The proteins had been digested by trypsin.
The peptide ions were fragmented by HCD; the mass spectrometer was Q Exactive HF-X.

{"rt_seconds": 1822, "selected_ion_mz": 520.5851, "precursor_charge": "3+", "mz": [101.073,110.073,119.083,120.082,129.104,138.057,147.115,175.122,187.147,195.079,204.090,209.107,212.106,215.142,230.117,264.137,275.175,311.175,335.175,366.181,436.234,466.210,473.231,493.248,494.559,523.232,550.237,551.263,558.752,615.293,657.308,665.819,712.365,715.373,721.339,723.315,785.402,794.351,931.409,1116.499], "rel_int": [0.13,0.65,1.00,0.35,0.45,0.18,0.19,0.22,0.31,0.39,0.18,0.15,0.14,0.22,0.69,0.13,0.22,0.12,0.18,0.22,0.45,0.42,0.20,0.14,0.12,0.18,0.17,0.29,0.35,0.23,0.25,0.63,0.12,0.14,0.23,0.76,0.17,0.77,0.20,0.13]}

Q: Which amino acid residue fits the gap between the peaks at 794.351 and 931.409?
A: Between the peaks lies a gap of 137.058, matching histidine (H), for which the residue mass is 137.059.

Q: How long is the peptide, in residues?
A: 14 residues in total.

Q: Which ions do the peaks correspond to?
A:
m/z 175.122: y1+
m/z 436.234: y3+
m/z 551.263: y4+
m/z 723.315: y6+
m/z 794.351: y7+
m/z 931.409: y8+
m/z 466.210: y8++
m/z 523.232: y9++
m/z 1116.499: y10+
m/z 558.752: y10++
m/z 615.293: y11++
m/z 665.819: y12++
m/z 230.117: b2+
m/z 550.237: y10-NH3++
m/z 657.308: y12-NH3++
m/z 721.339: y13-NH3++
m/z 212.106: b2-H2O+
m/z 187.147: internal TL-CO
m/z 209.107: internal HA
m/z 215.142: internal TL
m/z 101.073: immonium Q
m/z 110.073: immonium H
m/z 120.082: immonium F

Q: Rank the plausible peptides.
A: TQTLANHAGDDNFR (confident, 99%)

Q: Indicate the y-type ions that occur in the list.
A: y1, y3, y4, y6, y7, y8, y9, y10, y11 and y12.